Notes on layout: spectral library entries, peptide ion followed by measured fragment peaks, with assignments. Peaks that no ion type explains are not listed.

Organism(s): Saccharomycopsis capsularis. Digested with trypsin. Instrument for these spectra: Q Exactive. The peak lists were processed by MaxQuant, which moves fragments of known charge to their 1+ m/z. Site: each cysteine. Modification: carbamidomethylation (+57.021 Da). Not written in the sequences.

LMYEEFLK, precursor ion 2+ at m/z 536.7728
(217.136, 1.00) (a2) / (828.411, 0.79) (y6) /
(120.081, 0.60) (imm(F)) / (136.076, 0.57) (imm(Y)) /
(422.155, 0.42) (internal-YEE) / (147.112, 0.27) (y1) /
(407.264, 0.23) (y3) / (959.453, 0.22) (y7) /
(129.102, 0.21) (y1-H2O) / (665.349, 0.20) (y5) /
(406.159, 0.19) (internal-EEF) / (260.196, 0.18) (y2) /
(245.131, 0.16) (b2) / (569.222, 0.14) (internal-YEEF) /
(130.086, 0.13) (y1-NH3) / (104.053, 0.12) (imm(M)) /
(518.294, 0.07) (y4-H2O) / (388.151, 0.06) (internal-EEF-H2O) /
(647.337, 0.05) (y5-H2O) / (242.186, 0.04) (y2-H2O) /
(390.202, 0.03) (internal-EFL)
Confidence: 99%